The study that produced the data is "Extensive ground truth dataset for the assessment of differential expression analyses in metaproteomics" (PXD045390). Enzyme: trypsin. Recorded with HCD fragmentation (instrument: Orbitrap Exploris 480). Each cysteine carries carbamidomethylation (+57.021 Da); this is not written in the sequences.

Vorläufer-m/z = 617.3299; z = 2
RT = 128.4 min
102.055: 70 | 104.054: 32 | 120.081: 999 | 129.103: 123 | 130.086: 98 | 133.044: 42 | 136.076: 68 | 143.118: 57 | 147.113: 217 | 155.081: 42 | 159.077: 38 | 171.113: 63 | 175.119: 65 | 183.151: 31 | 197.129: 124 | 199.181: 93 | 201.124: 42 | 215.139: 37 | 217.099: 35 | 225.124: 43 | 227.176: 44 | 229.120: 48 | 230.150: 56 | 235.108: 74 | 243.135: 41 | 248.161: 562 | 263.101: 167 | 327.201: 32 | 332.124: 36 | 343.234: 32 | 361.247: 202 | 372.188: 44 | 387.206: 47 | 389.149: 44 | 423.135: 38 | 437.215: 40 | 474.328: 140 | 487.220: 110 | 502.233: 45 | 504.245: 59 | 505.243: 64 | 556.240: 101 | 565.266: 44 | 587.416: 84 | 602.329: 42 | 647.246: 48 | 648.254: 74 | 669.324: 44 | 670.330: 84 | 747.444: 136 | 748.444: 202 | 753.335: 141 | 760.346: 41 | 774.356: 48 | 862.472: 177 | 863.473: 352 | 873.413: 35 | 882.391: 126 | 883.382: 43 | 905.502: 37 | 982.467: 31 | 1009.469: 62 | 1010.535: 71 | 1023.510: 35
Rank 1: [Gln->pyro-Glu]-QLFDCLLITK (very high)
Molecular formula: C57H92N12O16S
Calculated monoisotopic mass: 1232.6475 Da
Error: -1.8 ppm
Bonds covered: 8 of 9
Neutral mass: 1232.645 Da
Order not shown by the fragments: Q1-L2
Peak annotations:
102.055: 70 "?" | 104.054: 32 "?" | 120.081: 999 "imm. F" | 129.103: 123 "y1-H2O" | 130.086: 98 "y1-NH3" | 133.044: 42 "imm. C(cam)" | 136.076: 68 "?" | 143.118: 57 "?" | 147.113: 217 "y1" | 155.081: 42 "?" | 159.077: 38 "?" | 171.113: 63 "?" | 175.119: 65 "?" | 183.151: 31 "?" | 197.129: 124 "a2" | 199.181: 93 "internal LL-CO" | 201.124: 42 "?" | 215.139: 37 "internal IT" | 217.099: 35 "?" | 225.124: 43 "b2" | 227.176: 44 "internal LL" | 229.120: 48 "?" | 230.150: 56 "y2-H2O" | 235.108: 74 "internal FD-CO" | 243.135: 41 "?" | 248.161: 562 "y2" | 263.101: 167 "internal FD" | 327.201: 32 "?" | 332.124: 36 "?" | 343.234: 32 "y3-H2O" | 361.247: 202 "y3" | 372.188: 44 "b3" | 387.206: 47 "internal CLL" | 389.149: 44 "internal DCL" | 423.135: 38 "internal FDC" | 437.215: 40 "?" | 474.328: 140 "y4" | 487.220: 110 "b4" | 502.233: 45 "internal DCLL" | 504.245: 59 "?" | 505.243: 64 "?" | 556.240: 101 "?" | 565.266: 44 "?" | 587.416: 84 "y5" | 602.329: 42 "?" | 647.246: 48 "b5" | 648.254: 74 "?" | 669.324: 44 "?" | 670.330: 84 "?" | 747.444: 136 "y6" | 748.444: 202 "?" | 753.335: 141 "?" | 760.346: 41 "?" | 774.356: 48 "?" | 862.472: 177 "y7" | 863.473: 352 "?" | 873.413: 35 "b7" | 882.391: 126 "?" | 883.382: 43 "?" | 905.502: 37 "?" | 982.467: 31 "?" | 1009.469: 62 "?" | 1010.535: 71 "?" | 1023.510: 35 "?"